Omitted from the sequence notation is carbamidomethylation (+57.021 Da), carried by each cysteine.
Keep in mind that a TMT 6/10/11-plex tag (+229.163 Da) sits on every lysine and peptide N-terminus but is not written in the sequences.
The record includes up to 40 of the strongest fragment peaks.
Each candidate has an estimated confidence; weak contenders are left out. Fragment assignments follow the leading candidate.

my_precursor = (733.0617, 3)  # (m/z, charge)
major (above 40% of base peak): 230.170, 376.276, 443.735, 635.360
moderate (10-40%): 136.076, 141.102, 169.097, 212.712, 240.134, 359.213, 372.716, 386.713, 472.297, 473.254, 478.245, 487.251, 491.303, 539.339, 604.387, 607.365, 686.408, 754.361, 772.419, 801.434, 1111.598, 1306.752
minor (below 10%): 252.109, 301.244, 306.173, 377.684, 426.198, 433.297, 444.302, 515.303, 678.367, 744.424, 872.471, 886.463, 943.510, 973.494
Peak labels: none made
Best match: no reliable match
Neutral mass: 2196.163 Da

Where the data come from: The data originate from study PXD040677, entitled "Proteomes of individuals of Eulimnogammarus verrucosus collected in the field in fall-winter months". Recorded for this sample: organism: Eulimnogammarus verrucosus; material: whole body; setting: lake littoral, field collected. For digestion, trypsin was used. Data acquired on Q Exactive HF. Note that fragments of known charge are reported as if singly charged.